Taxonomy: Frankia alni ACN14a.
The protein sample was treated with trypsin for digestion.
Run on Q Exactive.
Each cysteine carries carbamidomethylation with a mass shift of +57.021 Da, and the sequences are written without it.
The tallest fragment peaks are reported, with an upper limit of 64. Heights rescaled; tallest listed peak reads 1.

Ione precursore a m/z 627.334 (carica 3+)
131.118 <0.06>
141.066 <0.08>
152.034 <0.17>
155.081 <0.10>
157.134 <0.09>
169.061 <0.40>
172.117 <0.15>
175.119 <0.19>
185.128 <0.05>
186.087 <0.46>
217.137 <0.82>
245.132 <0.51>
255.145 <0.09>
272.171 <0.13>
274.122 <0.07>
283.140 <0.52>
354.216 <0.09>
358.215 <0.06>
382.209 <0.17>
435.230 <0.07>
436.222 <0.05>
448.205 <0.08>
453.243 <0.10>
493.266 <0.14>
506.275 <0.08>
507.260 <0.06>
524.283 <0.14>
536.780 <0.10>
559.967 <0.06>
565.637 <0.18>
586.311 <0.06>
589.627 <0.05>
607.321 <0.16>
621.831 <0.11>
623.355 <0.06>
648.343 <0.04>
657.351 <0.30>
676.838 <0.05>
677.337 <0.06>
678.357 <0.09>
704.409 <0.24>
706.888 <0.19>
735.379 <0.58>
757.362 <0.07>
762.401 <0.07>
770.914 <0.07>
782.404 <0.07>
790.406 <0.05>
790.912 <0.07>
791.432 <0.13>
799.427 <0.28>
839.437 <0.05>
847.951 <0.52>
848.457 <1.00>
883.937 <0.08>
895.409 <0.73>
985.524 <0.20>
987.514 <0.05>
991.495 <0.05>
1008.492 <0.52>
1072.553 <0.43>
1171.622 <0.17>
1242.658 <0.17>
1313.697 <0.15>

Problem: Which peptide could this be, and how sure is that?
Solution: GQPGQVAAVSHGSPATLFR
Confidence: probable, 90%

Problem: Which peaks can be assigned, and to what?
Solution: 175.12 -> y1 +R, 704.41 -> y6, 848.46 -> y8 +GS, 985.52 -> y9 +H, 493.27 -> y9²⁺, 1072.55 -> y10 +S, 536.78 -> y10²⁺, 1171.62 -> y11 +V, 586.31 -> y11²⁺, 1242.66 -> y12 +A, 621.83 -> y12²⁺, 1313.70 -> y13 +A, 657.35 -> y13²⁺, 706.89 -> y14²⁺ +V, 770.91 -> y15²⁺ +Q, 799.43 -> y16²⁺ +G, 847.95 -> y17²⁺ +P, 565.64 -> y17³⁺, 186.09 -> b2 +GQ, 283.14 -> b3 +P, 648.34 -> y13-H2O²⁺, 762.40 -> y15-NH3²⁺, 790.91 -> y16-NH3²⁺, 839.44 -> y17-NH3²⁺, 169.06 -> b2-NH3, 255.15 -> a3, 155.08 -> internal PG, 382.21 -> internal PGQV, 453.24 -> internal PGQVA, 524.28 -> internal PGQVAA
Probably co-isolated: MIICGATAYPR/2 at m/z 626.81, with 245.13 -> b2, 272.17 -> y2, 358.22 -> b3, 506.28 -> y4, 607.32 -> y5, 678.36 -> y6, 735.38 -> y7, 895.41 -> y8, 1008.49 -> y9